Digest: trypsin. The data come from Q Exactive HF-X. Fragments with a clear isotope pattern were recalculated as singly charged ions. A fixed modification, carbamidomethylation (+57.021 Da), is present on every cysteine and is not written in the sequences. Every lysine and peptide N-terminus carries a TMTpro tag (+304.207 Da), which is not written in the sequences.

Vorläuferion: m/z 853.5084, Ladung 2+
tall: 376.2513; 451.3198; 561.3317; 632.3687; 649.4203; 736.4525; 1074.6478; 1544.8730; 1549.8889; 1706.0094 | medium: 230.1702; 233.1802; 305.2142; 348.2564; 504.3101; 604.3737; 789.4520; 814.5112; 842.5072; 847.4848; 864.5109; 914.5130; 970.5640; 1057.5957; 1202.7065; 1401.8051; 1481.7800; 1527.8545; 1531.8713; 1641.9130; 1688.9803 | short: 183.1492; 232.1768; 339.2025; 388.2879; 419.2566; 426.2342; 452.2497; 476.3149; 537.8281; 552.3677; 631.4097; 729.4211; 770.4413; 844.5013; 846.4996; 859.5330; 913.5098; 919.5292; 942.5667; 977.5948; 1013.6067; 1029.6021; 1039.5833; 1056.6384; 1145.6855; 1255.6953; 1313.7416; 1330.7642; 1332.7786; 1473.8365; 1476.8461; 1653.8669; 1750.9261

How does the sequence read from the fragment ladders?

The neutral mass calculated from the precursor m/z 853.5084 and charge 2+ is 1705.002 Da.

Series: y; read from: C-terminus; start: water plus a proton (19.018):
y1 451.3198: +432.3020 = K(+304.21)
y2 552.3677: +101.0479 = T
y3 649.4203: +97.0526 = P
y4 736.4525: +87.0322 = S
y5 864.5109: +128.0584 = Q
y6 977.5948: +113.0839 = L/I
y7 1074.6478: +97.0530 = P
y8 1145.6855: +71.0377 = A
y9 1202.7065: +57.0210 = G
y10 1330.7642: +128.0577 = Q
MH+ exceeds the last y ion by 375.25, corresponding to A with the terminal +304.21

b ladder (N-terminus first), start = proton (1.007):
b1 376.2513: +375.2440 = A with the terminal +304.21
b2 504.3101: +128.0588 = Q
b3 561.3317: +57.0216 = G
b4 632.3687: +71.0370 = A
b5 729.4211: +97.0524 = P
b6 842.5072: +113.0861 = L/I
b7 970.5640: +128.0568 = Q
b8 1057.5957: +87.0317 = S
b10 1255.6953: +198.0996 = possibly P + T (order not shown)
From the final b ion to the whole peptide (MH+ minus water): 432.30 = K(+304.21)

The spectrum matches AQGAPIQSPTK, whose calculated mass is 1705.002 Da. Note that the steps do not separate L from I.

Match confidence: confident
Assignments:
m/z 305.2142: cleaved tag
m/z 339.2025: internal PIQ
m/z 348.2564: a1
m/z 376.2513: b1
m/z 426.2342: internal PIQS
m/z 451.3198: y1
m/z 476.3149: a2
m/z 504.3101: b2
m/z 537.8281: y7++
m/z 552.3677: y2
m/z 561.3317: b3
m/z 604.3737: a4
m/z 631.4097: y3-H2O
m/z 632.3687: b4
m/z 649.4203: y3
m/z 729.4211: b5
m/z 736.4525: y4
m/z 814.5112: a6
m/z 842.5072: b6
m/z 844.5013: precursor-H2O++
m/z 846.4996: y5-H2O
m/z 847.4848: y5-NH3
m/z 864.5109: y5
m/z 942.5667: a7
m/z 970.5640: b7
m/z 977.5948: y6
m/z 1029.6021: a8
m/z 1039.5833: b8-H2O
m/z 1056.6384: y7-H2O
m/z 1057.5957: b8
m/z 1074.6478: y7
m/z 1145.6855: y8
m/z 1202.7065: y9
m/z 1255.6953: b10
m/z 1313.7416: y10-NH3
m/z 1330.7642: y10
m/z 1706.0094: precursor